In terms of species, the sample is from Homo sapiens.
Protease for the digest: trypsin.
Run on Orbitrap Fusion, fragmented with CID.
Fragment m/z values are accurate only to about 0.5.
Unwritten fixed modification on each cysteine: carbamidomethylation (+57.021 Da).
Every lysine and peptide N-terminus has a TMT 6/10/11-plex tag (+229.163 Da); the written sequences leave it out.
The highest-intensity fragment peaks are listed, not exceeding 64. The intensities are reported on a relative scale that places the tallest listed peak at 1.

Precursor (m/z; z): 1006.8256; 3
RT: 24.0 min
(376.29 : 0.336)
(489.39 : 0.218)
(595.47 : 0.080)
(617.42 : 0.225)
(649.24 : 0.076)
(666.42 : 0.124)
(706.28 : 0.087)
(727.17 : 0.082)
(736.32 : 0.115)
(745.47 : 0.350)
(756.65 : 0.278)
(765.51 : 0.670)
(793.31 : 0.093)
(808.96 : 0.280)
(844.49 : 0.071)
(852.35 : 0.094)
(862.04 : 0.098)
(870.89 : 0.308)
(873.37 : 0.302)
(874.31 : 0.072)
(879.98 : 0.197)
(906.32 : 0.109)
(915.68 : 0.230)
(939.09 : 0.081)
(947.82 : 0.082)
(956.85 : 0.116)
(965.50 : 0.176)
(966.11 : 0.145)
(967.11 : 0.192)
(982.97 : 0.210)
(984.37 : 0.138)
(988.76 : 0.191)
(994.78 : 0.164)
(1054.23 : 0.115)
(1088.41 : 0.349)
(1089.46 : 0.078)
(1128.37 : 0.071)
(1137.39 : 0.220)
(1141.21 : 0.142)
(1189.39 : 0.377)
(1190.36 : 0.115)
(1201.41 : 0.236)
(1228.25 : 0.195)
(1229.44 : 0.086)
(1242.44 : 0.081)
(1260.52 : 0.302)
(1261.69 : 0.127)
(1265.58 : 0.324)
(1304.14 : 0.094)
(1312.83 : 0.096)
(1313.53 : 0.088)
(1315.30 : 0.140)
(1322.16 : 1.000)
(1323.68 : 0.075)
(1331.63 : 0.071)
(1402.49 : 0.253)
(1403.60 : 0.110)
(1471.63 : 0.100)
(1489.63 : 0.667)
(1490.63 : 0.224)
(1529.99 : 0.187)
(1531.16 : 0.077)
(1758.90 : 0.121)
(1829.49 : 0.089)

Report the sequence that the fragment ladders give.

Precursor record: m/z 1006.8256 | charge 3+ | neutral mass 3017.455 Da.

From the C-terminus, the y series, with water plus one proton (19.018) as its origin:
y1 376.29: +357.27 = K(+229.16)
y2 489.39: +113.10 = L/I
y3 617.42: +128.03 = Q
y5 873.37: +255.95 = maybe Q + Q
y7 1088.41: +215.04 = a gap that could be N + T, or Q + S
y8 1189.39: +100.98 = T
y9 1260.52: +71.13 = A
y10 1331.63: +71.11 = A
Gap from the last y ion to MH+: 1686.83 = a gap of unknown composition

b series from the N-terminal end, starting value H+ (1.007):
b(n) 706.28: +705.27 = a gap of unknown composition
b(n) 793.31: +87.03 = S
b(n) 967.11: +173.80 = maybe S + S
b(n) 1054.23: +87.12 = S
b(n) 1141.21: +86.98 = S
b(n) 1228.25: +87.04 = S
b(n) 1315.30: +87.05 = S
b(n) 1402.49: +87.19 = S
b(n) 1489.63: +87.14 = S
b(n) 1829.49: +339.86 = a gap of unknown composition

Between the cleavages of b 1489.63 and y 1331.63, by the precursor mass: 198.21 = a gap that could be P + T, or V + V

These singly charged ions give only part of the sequence: <705.27>S<173.80>SSSSSS<198.21>AAT<215.04><255.95>QLK. Mass does not tell L from I, so L stands for either.

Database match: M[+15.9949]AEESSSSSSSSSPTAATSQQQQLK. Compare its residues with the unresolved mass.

The gap of 705.27 is [+229.1629]-M[+15.9949]AEE, calculated 705.321.
The gap of 173.80 is SS, calculated 174.064.
The gap of 198.21 is PT, calculated 198.100.
The gap of 215.04 is SQ, calculated 215.091.
The gap of 255.95 is QQ, calculated 256.117.
Total: 3017.450 Da calculated, 3017.455 Da from the precursor.

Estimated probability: 99%
Identified fragments:
* 376.29 = y1
* 489.39 = y2
* 595.47 = y8 2+
* 617.42 = y3
* 666.42 = y10 2+
* 706.28 = b4
* 736.32 = b13-H2O 2+
* 745.47 = y4 or b13 2+
* 765.51 = y12 2+
* 793.31 = b5
* 808.96 = y13 2+
* 844.49 = b15 2+
* 852.35 = y14 2+
* 870.89 = b16-H2O 2+
* 873.37 = y5
* 874.31 = y5 isotope
* 879.98 = b16 2+
* 906.32 = b17-H2O 2+
* 915.68 = b17 2+
* 956.85 = b18-H2O 2+
* 966.11 = b18 2+
* 967.11 = b7
* 982.97 = y17 2+
* 984.37 = y6-NH3
* 1054.23 = b8
* 1088.41 = y7
* 1089.46 = y7 isotope
* 1128.37 = b21-H2O 2+
* 1137.39 = b21 2+
* 1141.21 = b9
* 1189.39 = y8
* 1190.36 = y8 isotope
* 1201.41 = b22 2+
* 1228.25 = b10
* 1229.44 = b10 isotope
* 1260.52 = y9
* 1261.69 = y9 isotope
* 1265.58 = b23 2+
* 1315.30 = b11
* 1322.16 = b24 2+
* 1331.63 = y10
* 1402.49 = b12
* 1403.60 = b12 isotope
* 1489.63 = b13
* 1490.63 = b13 isotope
* 1829.49 = b17